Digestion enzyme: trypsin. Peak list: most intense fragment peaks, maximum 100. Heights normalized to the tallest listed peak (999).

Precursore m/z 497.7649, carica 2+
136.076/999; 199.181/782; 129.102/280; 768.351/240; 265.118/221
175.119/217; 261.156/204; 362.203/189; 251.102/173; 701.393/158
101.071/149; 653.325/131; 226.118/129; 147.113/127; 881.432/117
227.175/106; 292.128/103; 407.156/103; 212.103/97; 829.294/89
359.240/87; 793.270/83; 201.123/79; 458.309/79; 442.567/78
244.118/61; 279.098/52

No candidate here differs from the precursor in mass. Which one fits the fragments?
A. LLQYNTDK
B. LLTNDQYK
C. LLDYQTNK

C, sequence LLDYQTNK.

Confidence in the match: very high, 99%
Explained peaks:
  101.071 Q immonium
  129.102 y1-H2O
  136.076 Y immonium
  147.113 y1
  199.181 a2
  227.175 b2
  251.102 internal DY-CO
  261.156 y2
  279.098 internal DY
  292.128 internal YQ
  362.203 y3
  407.156 internal DYQ
  653.325 y5
  768.351 y6
  881.432 y7